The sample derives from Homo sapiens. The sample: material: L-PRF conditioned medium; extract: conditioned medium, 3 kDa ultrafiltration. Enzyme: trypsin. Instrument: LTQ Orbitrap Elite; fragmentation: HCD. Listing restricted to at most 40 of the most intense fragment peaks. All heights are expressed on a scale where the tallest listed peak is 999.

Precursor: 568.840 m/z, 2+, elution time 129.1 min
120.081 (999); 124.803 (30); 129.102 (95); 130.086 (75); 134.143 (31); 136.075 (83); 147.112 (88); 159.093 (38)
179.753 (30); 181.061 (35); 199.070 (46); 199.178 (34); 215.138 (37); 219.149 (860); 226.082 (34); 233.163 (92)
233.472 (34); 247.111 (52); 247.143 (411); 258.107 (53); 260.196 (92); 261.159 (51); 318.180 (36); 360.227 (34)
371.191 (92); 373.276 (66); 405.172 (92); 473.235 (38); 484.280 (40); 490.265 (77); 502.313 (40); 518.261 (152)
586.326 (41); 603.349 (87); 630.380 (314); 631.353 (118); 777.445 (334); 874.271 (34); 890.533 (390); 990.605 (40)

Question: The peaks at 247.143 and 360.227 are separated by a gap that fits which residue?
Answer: For a gap of 113.084, the match is leucine or isoleucine (L/I), with residue mass 113.084.

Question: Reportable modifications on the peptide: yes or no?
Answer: Nope.

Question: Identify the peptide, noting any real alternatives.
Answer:
* FVLFGAEILK (very strong, 99%)

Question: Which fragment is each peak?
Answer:
m/z 120.081: Imm-F
m/z 129.102: y1-H2O+
m/z 130.086: y1-NH3+
m/z 147.112: y1+
m/z 219.149: a2+
m/z 233.163: internal-LF-CO
m/z 247.143: b2+
m/z 258.107: internal-GAE
m/z 260.196: y2+
m/z 261.159: internal-LF
m/z 318.180: internal-LFG
m/z 360.227: b3+
m/z 371.191: internal-GAEI
m/z 373.276: y3+
m/z 630.380: y6+
m/z 777.445: y7+
m/z 890.533: y8+

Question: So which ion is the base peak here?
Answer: At m/z 120.081 the ion is Imm-F, which denotes the immonium ion of phenylalanine.